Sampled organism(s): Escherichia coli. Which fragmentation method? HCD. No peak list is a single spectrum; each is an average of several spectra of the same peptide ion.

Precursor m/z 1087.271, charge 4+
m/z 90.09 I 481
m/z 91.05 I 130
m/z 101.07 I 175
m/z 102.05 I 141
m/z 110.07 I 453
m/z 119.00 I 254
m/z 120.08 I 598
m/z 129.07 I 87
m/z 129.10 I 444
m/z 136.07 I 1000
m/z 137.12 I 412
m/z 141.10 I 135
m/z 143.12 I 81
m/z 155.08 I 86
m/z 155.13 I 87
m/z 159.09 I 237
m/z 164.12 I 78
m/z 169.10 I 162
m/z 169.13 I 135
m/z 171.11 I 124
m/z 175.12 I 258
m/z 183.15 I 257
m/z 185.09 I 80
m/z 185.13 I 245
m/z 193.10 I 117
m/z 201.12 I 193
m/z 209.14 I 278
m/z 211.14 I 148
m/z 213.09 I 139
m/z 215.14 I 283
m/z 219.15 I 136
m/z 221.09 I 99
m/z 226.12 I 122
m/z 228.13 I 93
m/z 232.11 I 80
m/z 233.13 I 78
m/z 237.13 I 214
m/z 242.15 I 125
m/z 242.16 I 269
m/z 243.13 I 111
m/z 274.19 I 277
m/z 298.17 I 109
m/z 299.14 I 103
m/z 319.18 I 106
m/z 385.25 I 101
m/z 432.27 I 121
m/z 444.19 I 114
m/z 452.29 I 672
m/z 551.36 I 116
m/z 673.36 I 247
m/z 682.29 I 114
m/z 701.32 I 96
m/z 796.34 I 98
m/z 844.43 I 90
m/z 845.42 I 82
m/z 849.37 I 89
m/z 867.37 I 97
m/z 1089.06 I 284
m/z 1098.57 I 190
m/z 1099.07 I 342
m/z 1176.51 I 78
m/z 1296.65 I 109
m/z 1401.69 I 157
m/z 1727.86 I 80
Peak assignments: 175.12 y1; 274.19 y2; 673.36 y6; 1098.57 y19^2; 1401.69 y24^2; 237.13 b2; 682.29 b6; 796.34 b7; 867.37 b8; 849.37 b8-18; 209.14 a2; 444.19 internal PDCK; 102.05 Imm-E; 110.07 Imm-H; 120.08 Imm-F; 136.07 Imm-Y; 159.09 Imm-W; 1099.07 y19^2+i
Possible identities:
  HVANMENANSTEFVPDCKYPVVALITEWRDENGNVEVR: 0.60
  none of these: 0.40